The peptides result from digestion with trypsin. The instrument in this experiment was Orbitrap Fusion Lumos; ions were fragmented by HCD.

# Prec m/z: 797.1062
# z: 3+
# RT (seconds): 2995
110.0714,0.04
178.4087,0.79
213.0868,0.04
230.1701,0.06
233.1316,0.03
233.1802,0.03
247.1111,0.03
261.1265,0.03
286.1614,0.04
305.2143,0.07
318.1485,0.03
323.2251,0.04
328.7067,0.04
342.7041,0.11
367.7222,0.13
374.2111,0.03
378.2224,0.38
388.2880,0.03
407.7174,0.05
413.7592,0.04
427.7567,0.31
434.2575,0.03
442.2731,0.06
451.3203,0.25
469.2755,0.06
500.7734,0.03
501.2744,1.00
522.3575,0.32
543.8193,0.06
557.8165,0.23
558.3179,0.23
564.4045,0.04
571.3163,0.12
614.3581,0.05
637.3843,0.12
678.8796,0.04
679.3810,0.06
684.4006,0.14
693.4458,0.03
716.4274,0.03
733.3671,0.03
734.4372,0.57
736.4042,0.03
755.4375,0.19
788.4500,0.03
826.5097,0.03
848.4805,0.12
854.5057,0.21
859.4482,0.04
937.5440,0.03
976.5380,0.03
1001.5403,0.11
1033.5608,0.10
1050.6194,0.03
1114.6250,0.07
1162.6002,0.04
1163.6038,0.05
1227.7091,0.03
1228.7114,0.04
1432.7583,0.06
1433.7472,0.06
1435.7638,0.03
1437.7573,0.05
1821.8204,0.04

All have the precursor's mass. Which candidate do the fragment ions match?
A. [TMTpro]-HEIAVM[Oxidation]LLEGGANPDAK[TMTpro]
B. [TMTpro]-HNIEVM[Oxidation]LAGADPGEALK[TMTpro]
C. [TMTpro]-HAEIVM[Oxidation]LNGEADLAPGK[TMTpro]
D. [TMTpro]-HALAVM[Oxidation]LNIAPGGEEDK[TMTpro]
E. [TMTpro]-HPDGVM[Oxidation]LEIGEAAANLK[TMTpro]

A = [TMTpro]-HEIAVM[Oxidation]LLEGGANPDAK[TMTpro]. Looking at matched b and y ions, we get 25 for A, 4 for B, 10 for C, 2 for D and 3 for E.

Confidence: 0.99
Interpreted peaks:
immonium H: 110.0714
internal-PD: 213.0868
internal-M[Oxidation]L-CO: 233.1316
internal-VM[Oxidation]: 247.1111
internal-M[Oxidation]L: 261.1265
b2²⁺: 286.1614
intact tag: 305.2143
internal-AVM[Oxidation]: 318.1485
b3²⁺: 342.7041
y4²⁺: 367.7222
internal-M[Oxidation]LL: 374.2111
b4²⁺: 378.2224
b5²⁺: 427.7567
b1: 442.2731
y1: 451.3203
b6²⁺: 501.2744
y2: 522.3575
b7²⁺: 557.8165
b7²⁺+i: 558.3179
b2: 571.3163
b8²⁺: 614.3581
y3: 637.3843
b9²⁺: 678.8796
b9²⁺+i: 679.3810
b3: 684.4006
y4-H2O: 716.4274
y4: 734.4372
b4: 755.4375
a5: 826.5097
y5: 848.4805
b5: 854.5057
b6-CH4SO: 937.5440
y7: 976.5380
b6: 1001.5403
y8: 1033.5608
b7: 1114.6250
y9: 1162.6002
y9+i: 1163.6038
b8: 1227.7091
b8+i: 1228.7114